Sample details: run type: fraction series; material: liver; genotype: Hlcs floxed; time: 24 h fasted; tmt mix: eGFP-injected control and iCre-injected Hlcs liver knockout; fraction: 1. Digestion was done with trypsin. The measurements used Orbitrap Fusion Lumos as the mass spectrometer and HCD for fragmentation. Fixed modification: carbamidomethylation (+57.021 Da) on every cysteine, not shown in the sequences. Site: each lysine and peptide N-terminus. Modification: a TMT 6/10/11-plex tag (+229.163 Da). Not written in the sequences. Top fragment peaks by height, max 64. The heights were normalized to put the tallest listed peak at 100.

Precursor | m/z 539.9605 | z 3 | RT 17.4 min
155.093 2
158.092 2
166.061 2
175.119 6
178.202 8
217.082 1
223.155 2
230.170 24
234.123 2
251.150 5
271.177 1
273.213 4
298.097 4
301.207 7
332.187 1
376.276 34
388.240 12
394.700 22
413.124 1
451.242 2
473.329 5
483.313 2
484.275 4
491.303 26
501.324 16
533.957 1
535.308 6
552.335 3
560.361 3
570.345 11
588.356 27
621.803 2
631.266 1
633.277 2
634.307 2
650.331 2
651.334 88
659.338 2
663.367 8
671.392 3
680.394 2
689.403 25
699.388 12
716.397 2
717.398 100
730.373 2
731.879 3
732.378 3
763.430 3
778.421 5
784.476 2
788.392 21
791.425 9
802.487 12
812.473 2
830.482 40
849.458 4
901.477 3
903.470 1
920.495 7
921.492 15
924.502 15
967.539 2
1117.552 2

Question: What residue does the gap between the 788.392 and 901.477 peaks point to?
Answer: The match is leucine or isoleucine (L/I): gap 113.085, residue mass 113.084.

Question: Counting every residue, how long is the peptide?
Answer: Peptide length = 10 residues.

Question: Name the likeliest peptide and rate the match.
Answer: ASLSELHCDK (0.99)

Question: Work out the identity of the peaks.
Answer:
217.082 → int(SE)
223.155 → int(LH-28)
230.170 → cleaved tag
251.150 → int(LH)
273.213 → a1
298.097 → int(HC)
301.207 → b1
376.276 → y1
388.240 → b2
394.700 → y4^2
413.124 → int(HCD)
451.242 → y5^2
473.329 → a3
483.313 → b3-18
484.275 → b7^2
491.303 → y2
501.324 → b3
533.957 → p-18^3
560.361 → a4
570.345 → b4-18
588.356 → b4
621.803 → b9^2
634.307 → y3-17
650.331 → y9-18^2
651.334 → y3
659.338 → y9^2
689.403 → a5
699.388 → b5-18
717.398 → b5
788.392 → y4
802.487 → a6
812.473 → b6-18
830.482 → b6
901.477 → y5
967.539 → b7
1117.552 → y7